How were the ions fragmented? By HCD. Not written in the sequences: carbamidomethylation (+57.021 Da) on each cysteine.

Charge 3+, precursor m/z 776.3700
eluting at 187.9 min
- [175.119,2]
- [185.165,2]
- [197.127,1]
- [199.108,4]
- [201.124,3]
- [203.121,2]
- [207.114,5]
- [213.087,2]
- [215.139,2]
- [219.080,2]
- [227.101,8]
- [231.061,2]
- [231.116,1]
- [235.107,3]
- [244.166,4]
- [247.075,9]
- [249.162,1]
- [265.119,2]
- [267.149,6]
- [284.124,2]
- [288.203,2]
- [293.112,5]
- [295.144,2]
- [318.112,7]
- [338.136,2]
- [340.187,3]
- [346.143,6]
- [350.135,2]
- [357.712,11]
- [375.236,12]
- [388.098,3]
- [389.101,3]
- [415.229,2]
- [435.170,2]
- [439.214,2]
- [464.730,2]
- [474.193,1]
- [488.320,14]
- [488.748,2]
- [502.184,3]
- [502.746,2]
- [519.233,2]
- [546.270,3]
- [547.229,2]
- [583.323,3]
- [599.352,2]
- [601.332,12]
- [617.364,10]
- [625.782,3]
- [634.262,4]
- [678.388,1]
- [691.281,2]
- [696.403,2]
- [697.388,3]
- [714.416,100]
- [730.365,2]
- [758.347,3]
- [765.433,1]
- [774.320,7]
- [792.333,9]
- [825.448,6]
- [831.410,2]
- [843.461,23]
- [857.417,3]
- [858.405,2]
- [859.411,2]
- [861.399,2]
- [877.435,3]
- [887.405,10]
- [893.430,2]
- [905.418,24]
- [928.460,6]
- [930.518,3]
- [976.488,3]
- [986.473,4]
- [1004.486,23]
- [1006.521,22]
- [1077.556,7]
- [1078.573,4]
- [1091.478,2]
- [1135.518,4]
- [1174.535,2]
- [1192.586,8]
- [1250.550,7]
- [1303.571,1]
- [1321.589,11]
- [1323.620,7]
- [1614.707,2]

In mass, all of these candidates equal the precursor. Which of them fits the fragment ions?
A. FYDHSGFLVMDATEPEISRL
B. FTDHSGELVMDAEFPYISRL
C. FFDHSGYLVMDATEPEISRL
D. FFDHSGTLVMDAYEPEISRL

D
Matching the b and y ions to the spectrum gives 7 for A, 7 for B, 12 for C and 24 for D.

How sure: firm
What each peak is: y6 (714.416), b8 (905.418), b9 (1004.486), y7 (843.461), y8 (1006.521), y4 (488.320), y3 (375.236), y6^2 (357.712), b12 (1321.589), b8-H2O (887.405), y5 (617.364), int(MD) (247.075), b7 (792.333), y10 (1192.586), int(EP) (227.101), b11 (1250.550), y9 (1077.556), b7-H2O (774.320), int(MDA) (318.112), y11 (1323.620), a2 (267.149), y7-H2O (825.448), b6^2 (346.143), int(YE) (293.112), int(AY-CO) (207.114), b10 (1135.518), b5 (634.262), b9-H2O (986.473), int(EP-CO) (199.108), int(PEISR) (583.323), a9 (976.488), y6-NH3 (697.388), int(AY) (235.107), int(PEI) (340.187), b11^2 (625.782), int(IS) (201.124), int(YE-CO) (265.119), y2 (288.203), int(TL) (215.139), int(VM-CO) (203.121), a4 (519.233), b9^2 (502.746), int(DAY) (350.135), y6-H2O (696.403), b2 (295.144), y5-H2O (599.352), b4 (547.229), b6 (691.281), int(MD-CO) (219.080), int(VM) (231.116), int(TL-H2O) (197.127), b12-H2O (1303.571)